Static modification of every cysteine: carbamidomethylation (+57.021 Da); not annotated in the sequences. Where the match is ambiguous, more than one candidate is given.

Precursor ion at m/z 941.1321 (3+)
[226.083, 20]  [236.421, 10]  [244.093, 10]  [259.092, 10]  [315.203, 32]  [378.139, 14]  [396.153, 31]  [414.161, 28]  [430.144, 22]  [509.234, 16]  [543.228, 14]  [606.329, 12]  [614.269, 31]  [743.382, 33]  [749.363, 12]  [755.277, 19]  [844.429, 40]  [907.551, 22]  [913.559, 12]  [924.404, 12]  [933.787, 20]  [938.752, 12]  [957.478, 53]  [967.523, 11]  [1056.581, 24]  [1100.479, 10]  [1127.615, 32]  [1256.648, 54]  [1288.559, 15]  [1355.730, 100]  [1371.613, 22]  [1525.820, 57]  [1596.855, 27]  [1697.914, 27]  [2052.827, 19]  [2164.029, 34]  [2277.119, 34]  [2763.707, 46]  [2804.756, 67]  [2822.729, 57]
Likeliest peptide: ENSTLNCASFTAGIVEAVLTHSGFPAK
Estimated probability: 0.99
PTMs: only the fixed ones
Elemental formula: C123H193N33O41S
Monoisotopic mass: 2820.3752 Da
Explained intensity: 47%
Bonds covered: 13 of 26
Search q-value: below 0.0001
From protein: Trafficking protein particle complex subunit 5 (Trappc5, B0BNE3)
Observed mass: 2820.374 Da
Residues the ladder does not order: E1-N2, S3-L5, N6-F10, G13-I14, V18-L19, S22-F24, P25-K27
Fragment assignments: 1355.730 is y13+, 1525.820 is y15+, 1256.648 is y12+, 844.429 is y8+, 2277.119 is y22+, 743.382 is y7+, 315.203 is y3+, 1127.615 is y11+, 414.161 is b4-H2O+, 1596.855 is y16+, 1697.914 is y17+, 1056.581 is y10+, 226.083 is b2-H2O+, 606.329 is y6+, 244.093 is b2+

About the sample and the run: The biological source of the sample is Rattus norvegicus. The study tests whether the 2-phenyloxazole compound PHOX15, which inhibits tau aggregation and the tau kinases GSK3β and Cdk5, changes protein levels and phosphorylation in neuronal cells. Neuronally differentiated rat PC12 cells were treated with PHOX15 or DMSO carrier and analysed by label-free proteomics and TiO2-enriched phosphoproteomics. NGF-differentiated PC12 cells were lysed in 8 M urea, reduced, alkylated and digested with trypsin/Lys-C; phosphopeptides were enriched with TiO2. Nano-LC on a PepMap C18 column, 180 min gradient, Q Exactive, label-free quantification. Proteolysis: trypsin. What were the spectra measured on? Q Exactive.